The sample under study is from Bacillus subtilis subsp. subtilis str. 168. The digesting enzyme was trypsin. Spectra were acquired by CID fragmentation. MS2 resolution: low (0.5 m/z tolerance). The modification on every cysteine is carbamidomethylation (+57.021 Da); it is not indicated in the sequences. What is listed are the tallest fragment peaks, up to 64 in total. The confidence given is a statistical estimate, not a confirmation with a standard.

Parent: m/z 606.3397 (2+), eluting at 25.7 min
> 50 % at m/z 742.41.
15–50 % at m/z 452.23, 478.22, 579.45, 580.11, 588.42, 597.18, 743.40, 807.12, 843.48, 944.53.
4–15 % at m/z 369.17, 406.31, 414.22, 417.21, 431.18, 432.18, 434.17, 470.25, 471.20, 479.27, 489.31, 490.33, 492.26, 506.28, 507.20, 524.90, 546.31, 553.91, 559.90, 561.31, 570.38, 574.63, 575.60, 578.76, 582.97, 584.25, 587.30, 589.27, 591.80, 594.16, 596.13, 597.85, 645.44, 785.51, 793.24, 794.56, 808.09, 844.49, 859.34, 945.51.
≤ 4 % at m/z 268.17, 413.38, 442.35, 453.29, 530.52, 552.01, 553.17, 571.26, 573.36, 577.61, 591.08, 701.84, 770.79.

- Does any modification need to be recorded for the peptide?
  No, there is none to report.

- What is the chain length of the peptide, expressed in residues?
  Peptide length = 13 residues.

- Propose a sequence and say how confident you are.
  #1 GPLTTPVGGGIRS: 99%

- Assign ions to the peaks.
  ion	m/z
b3	268.17
b4	369.17
y4-H2O	414.22
a5	442.35
b5-H2O	452.23
b5-H2O isotope	453.29
b5	470.25
y5	489.31
y6	546.31
b12(2+)	553.91
precursor-H2O(2+)	597.18
y7	645.44
y8	742.41
y8 isotope	743.40
y9	843.48
y9 isotope	844.49
y10	944.53
y10 isotope	945.51

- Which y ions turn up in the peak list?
  y5, y6, y7, y8, y9 and y10.

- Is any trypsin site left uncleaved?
  1: after R12.